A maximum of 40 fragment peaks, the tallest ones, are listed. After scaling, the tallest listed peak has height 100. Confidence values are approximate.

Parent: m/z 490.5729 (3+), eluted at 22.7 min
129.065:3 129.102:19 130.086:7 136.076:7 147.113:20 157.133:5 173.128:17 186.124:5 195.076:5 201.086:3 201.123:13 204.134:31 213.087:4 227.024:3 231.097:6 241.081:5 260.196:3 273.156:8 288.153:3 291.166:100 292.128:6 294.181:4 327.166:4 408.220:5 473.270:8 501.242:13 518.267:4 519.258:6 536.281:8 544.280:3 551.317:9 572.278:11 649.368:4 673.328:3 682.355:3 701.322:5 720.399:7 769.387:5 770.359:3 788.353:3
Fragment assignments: y1-H2O 129.102 | y1-NH3 130.086 | Imm-Y 136.076 | y1 147.113 | y2 260.196 | b4 501.242 | a5 544.280 | y4 551.317 | b5 572.278 | a6 673.328 | y5 682.355 | b6 701.322 | y6 769.387 | b7 788.353
Proposed sequence: (cam)-SRAEAESMYQIK
Est. probability: 65%

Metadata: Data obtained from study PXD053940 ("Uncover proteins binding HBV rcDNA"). Taxonomy: Homo sapiens. Sample conditions: strain: HepG2-NTCP-K7; material: cell extract; time: 5 min; extract: streptavidin bead pull-down, urea elution. Digestion protease: trypsin. MS2 spectra: HCD, acquired on Orbitrap Exploris 480.